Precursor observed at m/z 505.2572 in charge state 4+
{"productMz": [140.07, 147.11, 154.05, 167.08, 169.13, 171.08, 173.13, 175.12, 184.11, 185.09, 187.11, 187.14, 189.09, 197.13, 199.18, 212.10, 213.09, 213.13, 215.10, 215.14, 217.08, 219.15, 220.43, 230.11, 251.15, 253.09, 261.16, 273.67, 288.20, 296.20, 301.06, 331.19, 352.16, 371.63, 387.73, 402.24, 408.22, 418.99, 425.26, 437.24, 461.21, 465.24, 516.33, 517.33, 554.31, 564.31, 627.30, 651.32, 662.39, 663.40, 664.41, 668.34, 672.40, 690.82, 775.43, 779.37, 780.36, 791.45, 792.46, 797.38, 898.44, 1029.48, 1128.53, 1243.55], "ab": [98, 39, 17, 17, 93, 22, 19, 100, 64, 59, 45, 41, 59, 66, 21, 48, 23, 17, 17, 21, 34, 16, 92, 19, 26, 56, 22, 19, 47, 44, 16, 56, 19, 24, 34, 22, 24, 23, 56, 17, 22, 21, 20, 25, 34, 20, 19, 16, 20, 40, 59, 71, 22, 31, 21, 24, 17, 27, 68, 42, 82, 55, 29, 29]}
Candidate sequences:
- QTPVVIHDVMTENEHIR (high)
Mods: none
Elemental formula: C86H140N26O28S
Monoisotopic mass: 2017.0051 Da
Precursor error: -2.7 ppm
Explained intensity: 36%
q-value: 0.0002
Protein match: SNARE protein, putative (PF3D7_1448600, Q8IKY7)
Residues: 222-238
Taxon: Plasmodium falciparum
Precursor neutral mass: 2017.000 Da
Order not shown by the fragments: Q1-T2, P3-I6
Fragment ions:
y1 175.12
y7 898.44
y5 668.34
y3 425.26
y8 1029.48
b2-H2O 212.10
y2 288.20
internal PVV 296.20
y6 797.38
y4 554.31
y11++ 690.82
y9 1128.53
y10 1243.55
b4-H2O 408.22
y6-H2O 779.37
b2-NH3 213.09
internal VIHD 465.24
internal HDV 352.16
b2 230.11
y6-NH3 780.36
y3++ 213.13
y5-NH3 651.32

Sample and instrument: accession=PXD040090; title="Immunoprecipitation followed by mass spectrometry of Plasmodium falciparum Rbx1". Source organism: Plasmodium falciparum 3D7. The sample: genotype: episomal PfRbx1-myc expression; treatment: Myc-Trap immunoprecipitation; extract: anti-Myc immunoprecipitate eluate. The peptides result from digestion with trypsin. The measurements used Q Exactive HF as the mass spectrometer and HCD for fragmentation.